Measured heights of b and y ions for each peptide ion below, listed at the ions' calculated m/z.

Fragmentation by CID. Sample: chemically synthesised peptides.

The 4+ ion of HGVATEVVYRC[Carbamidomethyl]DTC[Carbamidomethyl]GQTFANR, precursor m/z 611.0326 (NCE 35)
645.621 100 = b17^3; 736.374 80 = y6; 824.851 77 = y13^2; 824.864 77 = b14^2; 507.267 72 = y4
360.199 70 = y3; 496.902 58 = b13^3; 744.849 53 = b13^2; 694.325 51 = b12^2; 694.352 51 = b7
694.644 51 = b18^3; 583.259 51 = y14^3; 595.283 49 = b6; 718.323 48 = b19^3; 569.252 41 = b15^3
793.395 32 = y7; 793.420 32 = b8; 478.745 31 = b9^2; 397.201 31 = y7^2; 397.214 31 = b8^2
756.337 28 = b20^3; 853.375 27 = b15^2; 585.254 23 = y10^2; 716.658 16 = y18^3; 556.796 16 = b10^2
917.404 16 = b16^2; 527.740 15 = y9^2; 636.811 15 = b11^2; 550.237 13 = y13^3; 550.245 13 = b14^3
967.928 12 = b17^2; 743.320 11 = y12^2; 665.269 10 = y11^2; 874.386 10 = y14^2; 659.297 9 = y16^3
768.688 9 = y20^3; 289.162 8 = y2; 347.680 8 = b7^2; 1074.484 8 = y18^2; 304.661 7 = y5^2
463.219 7 = b12^3; 1041.462 7 = b18^2; 466.241 6 = b5; 1076.981 6 = b19^2; 254.137 5 = y4^2
195.088 5 = b2; 175.119 5 = y1; 956.484 4 = b9; 368.690 4 = y6^2; 923.920 4 = y15^2
298.145 4 = b6^2; 183.100 3 = b4^2; 608.315 3 = y5; 953.426 3 = y8; 365.193 3 = b4
294.156 2 = b3; 1169.500 2 = y10; 988.441 2 = y16^2; 1124.018 1 = y19^2; 749.681 1 = y19^3
1054.474 1 = y9; 1112.585 1 = b10; 1134.002 1 = b20^2; 1038.965 1 = y17^2; 1387.642 1 = b12

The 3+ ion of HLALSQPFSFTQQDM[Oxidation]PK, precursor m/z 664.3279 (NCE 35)
874.409 100 = b15^2; 650.362 61 = b6; 863.393 33 = y7; 506.228 31 = y4; 615.319 29 = b11^2
634.286 26 = y5; 762.345 24 = y6; 743.378 21 = b13^2; 800.891 21 = b14^2; 1097.493 21 = y9
244.166 19 = y2; 894.483 15 = b8; 374.211 15 = b7^2; 447.745 15 = b8^2; 391.201 13 = y3
1010.461 13 = y8; 549.250 13 = y9^2; 491.261 11 = b9^2; 432.200 11 = y7^2; 981.515 10 = b9
1128.584 7 = b10; 679.349 6 = b12^2; 435.271 6 = b4; 564.795 4 = b10^2; 671.311 4 = y11^2
522.303 3 = b5; 251.150 3 = b2; 381.676 2 = y6^2; 735.340 2 = y12^2; 870.917 2 = y15^2
622.784 2 = y10^2; 1229.631 2 = b11; 1341.614 1 = y11; 1244.562 1 = y10; 922.935 1 = b16^2
322.187 1 = b3; 1357.690 1 = b12; 747.415 1 = b7; 835.398 1 = y14^2; 218.139 1 = b4^2
325.685 1 = b6^2; 317.647 1 = y5^2; 927.459 1 = y16^2; 196.104 1 = y3^2; 1485.749 1 = b13

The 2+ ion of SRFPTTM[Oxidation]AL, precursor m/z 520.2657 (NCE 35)
454.718 100 = b8^2; 837.392 25 = b7; 796.391 16 = y7; 488.262 16 = b4; 908.429 14 = b8
391.209 12 = b3; 649.323 10 = y6; 203.139 10 = y2; 690.357 8 = b6; 244.140 8 = b2
451.222 7 = y4; 589.309 7 = b5; 350.174 7 = y3; 419.200 6 = b7^2; 552.270 1 = y5
476.750 1 = y8^2; 345.682 1 = b6^2

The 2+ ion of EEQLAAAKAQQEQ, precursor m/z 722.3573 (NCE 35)
873.442 100 = y8; 802.405 94 = y7; 731.368 72 = y6; 713.346 72 = b7; 1040.537 54 = b10
603.273 51 = y5; 944.480 51 = y9; 642.309 46 = b6; 1168.596 46 = b11; 649.323 43 = b12^2
571.272 35 = b5; 1297.638 29 = b12; 912.479 27 = b9; 841.441 24 = b8; 404.178 20 = y3
387.151 18 = b3; 532.236 14 = y4; 593.315 14 = y11^2; 1057.564 14 = y10; 500.235 11 = b4
584.801 9 = b11^2; 276.119 9 = y2; 657.836 6 = y12^2; 259.092 3 = b2; 529.285 2 = y10^2
520.772 1 = b10^2; 437.225 1 = y8^2; 1185.622 1 = y11; 1314.665 1 = y12

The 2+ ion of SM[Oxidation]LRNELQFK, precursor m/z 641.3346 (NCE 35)
988.488 100 = b8; 747.345 52 = b6; 294.181 49 = y2; 535.324 46 = y4; 860.429 41 = b7
1135.556 39 = b9; 494.748 17 = b8^2; 422.240 15 = y3; 524.301 11 = y8^2; 568.282 10 = b9^2
430.718 10 = b7^2; 618.303 8 = b5; 778.409 8 = y6; 504.260 8 = b4; 664.366 5 = y5
597.819 4 = y9^2; 934.510 3 = y7; 1047.595 3 = y8; 235.075 3 = b2; 374.176 1 = b6^2
348.159 1 = b3; 1194.630 1 = y9

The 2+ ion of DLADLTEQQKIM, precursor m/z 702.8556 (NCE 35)
571.788 100 = b10^2; 1142.569 52 = b10; 628.330 45 = b11^2; 528.266 20 = b5; 1014.474 19 = b9
1255.653 10 = b11; 758.357 8 = b7; 263.142 7 = y2; 391.237 7 = y3; 877.445 6 = y7
886.415 5 = b8; 415.182 5 = b4; 647.354 5 = y5; 776.397 5 = y6; 300.155 4 = b3
519.296 4 = y4; 1105.556 3 = y9; 553.282 3 = y9^2; 588.800 3 = y10^2; 229.118 2 = b2
990.529 2 = y8; 439.226 1 = y7^2; 1176.593 1 = y10; 645.342 1 = y11^2

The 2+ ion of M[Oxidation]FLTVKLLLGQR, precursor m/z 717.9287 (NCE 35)
699.451 100 = y6; 827.546 63 = y7; 1027.662 55 = y9; 586.367 37 = y5; 473.283 35 = y4
926.615 27 = y8; 408.195 23 = b3; 360.199 22 = y3; 570.877 22 = y10^2; 295.111 16 = b2
849.490 14 = b7; 962.574 14 = b8; 1140.746 14 = y10; 644.411 12 = y11^2; 509.243 10 = b4
608.311 8 = b5; 1260.738 8 = b11; 1075.658 8 = b9; 303.178 7 = y2; 514.335 6 = y9^2
425.249 5 = b7^2; 481.791 5 = b8^2; 566.844 4 = b10^2; 463.811 4 = y8^2; 1287.815 4 = y11
538.333 3 = b9^2; 1132.680 3 = b10; 414.277 2 = y7^2; 350.229 1 = y6^2